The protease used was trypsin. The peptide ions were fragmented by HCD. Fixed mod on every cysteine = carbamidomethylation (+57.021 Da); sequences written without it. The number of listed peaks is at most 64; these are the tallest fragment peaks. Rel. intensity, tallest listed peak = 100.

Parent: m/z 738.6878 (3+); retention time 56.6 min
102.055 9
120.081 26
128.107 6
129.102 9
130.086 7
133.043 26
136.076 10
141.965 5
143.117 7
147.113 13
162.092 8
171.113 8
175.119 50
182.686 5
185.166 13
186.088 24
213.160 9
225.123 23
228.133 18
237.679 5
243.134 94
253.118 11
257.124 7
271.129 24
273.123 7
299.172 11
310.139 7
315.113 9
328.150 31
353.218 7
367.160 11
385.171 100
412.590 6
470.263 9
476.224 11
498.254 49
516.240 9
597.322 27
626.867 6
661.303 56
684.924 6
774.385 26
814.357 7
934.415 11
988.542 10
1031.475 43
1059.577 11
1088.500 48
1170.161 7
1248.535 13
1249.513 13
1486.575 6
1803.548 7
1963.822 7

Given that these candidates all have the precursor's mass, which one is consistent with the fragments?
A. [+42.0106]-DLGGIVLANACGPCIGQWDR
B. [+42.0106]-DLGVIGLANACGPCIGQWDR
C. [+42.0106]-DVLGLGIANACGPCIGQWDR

A, namely [+42.0106]-DLGGIVLANACGPCIGQWDR. Match counts for b and y ions: 14 for A, 12 for B and 10 for C.

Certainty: high
Assignments: imm(C(cam)) at 133.043 | int(LG-CO) at 143.117 | int(LG) at 171.113 | y1 at 175.119 | int(IV-CO) at 185.166 | int(AN) at 186.088 | int(IV) at 213.160 | int(LGG) at 228.133 | a2 at 243.134 | b2-H2O at 253.118 | int(ANA) at 257.124 | b2 at 271.129 | y2-NH3 at 273.123 | int(LAN) at 299.172 | b3-H2O at 310.139 | int(CGP) at 315.113 | b3 at 328.150 | b4-H2O at 367.160 | b4 at 385.171 | a5 at 470.263 | y3 at 476.224 | b5 at 498.254 | y8^2 at 516.240 | b6 at 597.322 | y5 at 661.303 | y6 at 774.385 | y7 at 934.415 | y8 at 1031.475 | y9 at 1088.500 | y10 at 1248.535